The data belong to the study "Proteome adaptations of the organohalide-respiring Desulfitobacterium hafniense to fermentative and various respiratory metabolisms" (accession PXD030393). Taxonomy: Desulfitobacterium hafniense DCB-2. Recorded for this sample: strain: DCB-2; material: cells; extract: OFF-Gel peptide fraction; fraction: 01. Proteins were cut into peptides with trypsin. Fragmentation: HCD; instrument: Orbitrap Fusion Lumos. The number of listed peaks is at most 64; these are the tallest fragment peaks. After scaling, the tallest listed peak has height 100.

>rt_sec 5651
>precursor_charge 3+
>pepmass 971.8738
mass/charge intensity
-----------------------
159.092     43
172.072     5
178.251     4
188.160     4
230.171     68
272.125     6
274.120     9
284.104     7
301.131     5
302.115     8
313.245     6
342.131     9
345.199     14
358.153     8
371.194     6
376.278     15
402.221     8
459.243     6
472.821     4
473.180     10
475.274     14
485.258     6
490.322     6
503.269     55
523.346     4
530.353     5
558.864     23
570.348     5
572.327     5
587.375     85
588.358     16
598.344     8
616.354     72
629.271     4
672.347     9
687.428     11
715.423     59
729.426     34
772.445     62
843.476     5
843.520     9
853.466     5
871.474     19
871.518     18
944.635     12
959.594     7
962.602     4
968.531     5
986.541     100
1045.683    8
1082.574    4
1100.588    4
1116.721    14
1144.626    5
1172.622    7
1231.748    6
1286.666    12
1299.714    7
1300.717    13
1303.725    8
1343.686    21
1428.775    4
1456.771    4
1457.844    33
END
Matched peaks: 986.541: b8 | 587.375: y3 | 616.354: b4 | 230.171: intact tag | 772.445: b6 | 715.423: b5 | 503.269: b3 | 159.092: W immonium | 729.426: y9^2 | 1457.844: y9 | 558.864: y6^2 | 1343.686: b11 | 871.474: internal-PEDATK[TMT6plex] | 871.518: b7 | 588.358: a4 | 376.278: y1 | 1116.721: y6 | 345.199: b1 | 475.274: a3 | 944.635: y4 | 1286.666: b10 | 687.428: a5 | 473.180: internal-DWNG | 843.520: a7 | 274.120: internal-DW-28 | 342.131: internal-PED | 302.115: internal-DW | 358.153: internal-WNG | 402.221: b2 | 1045.683: y5 | 598.344: b4-18 | 1172.622: b9 | 485.258: b3-18 | 1231.748: y7 | 272.125: internal-GVD | 490.322: y2 | 371.194: internal-VGVD | 172.072: internal-NG | 530.353: internal-ATK[TMT6plex] | 570.348: y3-17 | 1144.626: a9 | 968.531: b8-18 | 301.131: internal-WN | 1456.771: b12 | 1428.775: a12 | 472.821: y4^2 | 523.346: y5^2
Putative peptide: [TMT6plex]-N[Deamidated]GTIVGVDWNGIPEDATK[TMT6plex]PNK[TMT6plex] - confident, 99%
Share of listed intensity explained: 90%
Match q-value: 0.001
Protein: Major membrane immunogen, membrane-anchored lipoprotein (Dhaf_1503, B8FP30)
Residues: 322-342
Organism: Desulfitobacterium hafniense
Observed mass: 2912.600 Da
Residues the ladder does not order: P13-E14